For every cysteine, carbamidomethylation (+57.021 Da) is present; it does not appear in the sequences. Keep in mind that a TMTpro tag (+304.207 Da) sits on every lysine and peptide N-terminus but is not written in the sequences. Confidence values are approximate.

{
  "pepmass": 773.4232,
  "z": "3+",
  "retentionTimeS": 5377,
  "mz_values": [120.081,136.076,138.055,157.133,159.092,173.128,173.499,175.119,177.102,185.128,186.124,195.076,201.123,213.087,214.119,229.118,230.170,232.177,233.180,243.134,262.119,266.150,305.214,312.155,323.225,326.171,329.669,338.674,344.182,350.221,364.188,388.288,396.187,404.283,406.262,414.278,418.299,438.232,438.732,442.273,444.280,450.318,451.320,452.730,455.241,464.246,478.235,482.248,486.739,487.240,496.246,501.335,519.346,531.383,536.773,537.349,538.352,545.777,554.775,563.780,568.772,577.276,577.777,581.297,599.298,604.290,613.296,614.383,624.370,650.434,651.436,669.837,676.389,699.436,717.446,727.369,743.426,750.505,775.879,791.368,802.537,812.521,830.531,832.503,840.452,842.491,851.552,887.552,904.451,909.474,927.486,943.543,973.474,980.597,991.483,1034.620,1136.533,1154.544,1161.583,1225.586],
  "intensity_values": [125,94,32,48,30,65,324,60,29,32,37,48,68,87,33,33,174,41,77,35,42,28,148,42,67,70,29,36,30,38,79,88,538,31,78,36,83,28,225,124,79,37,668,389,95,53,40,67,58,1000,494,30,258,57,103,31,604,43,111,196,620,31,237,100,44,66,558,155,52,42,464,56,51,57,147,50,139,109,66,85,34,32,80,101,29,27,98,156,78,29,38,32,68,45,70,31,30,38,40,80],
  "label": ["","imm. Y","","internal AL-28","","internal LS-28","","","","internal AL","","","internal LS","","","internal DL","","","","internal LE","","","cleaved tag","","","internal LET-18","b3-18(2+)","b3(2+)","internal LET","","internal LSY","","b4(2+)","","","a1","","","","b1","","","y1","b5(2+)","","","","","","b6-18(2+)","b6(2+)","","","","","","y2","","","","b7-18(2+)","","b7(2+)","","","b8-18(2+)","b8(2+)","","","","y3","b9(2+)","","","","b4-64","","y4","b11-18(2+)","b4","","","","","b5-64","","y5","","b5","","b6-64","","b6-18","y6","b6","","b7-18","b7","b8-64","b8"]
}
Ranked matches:
#1 HSM(+15.99)DLSYALETVLSK: near certain, 99%
Mods: oxidation on M3
Molecular formula: C90[13C]14H170N20[15N]4O32S
Theoretical neutral mass: 2317.2485 Da
Explained intensity: 63%
Source protein: Protein AAR2 homolog (Aar2, A0A0G2K0P7)
Species: Rattus norvegicus
Neutral mass: 2317.248 Da

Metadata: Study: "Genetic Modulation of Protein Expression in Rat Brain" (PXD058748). Sample from Rattus norvegicus. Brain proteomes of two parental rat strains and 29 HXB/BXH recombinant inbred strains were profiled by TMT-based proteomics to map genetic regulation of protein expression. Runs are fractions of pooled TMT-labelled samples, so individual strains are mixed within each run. Conditions of this sample: material: whole brain. enzyme=trypsin. The measurements used Orbitrap Fusion as the mass spectrometer and HCD for fragmentation.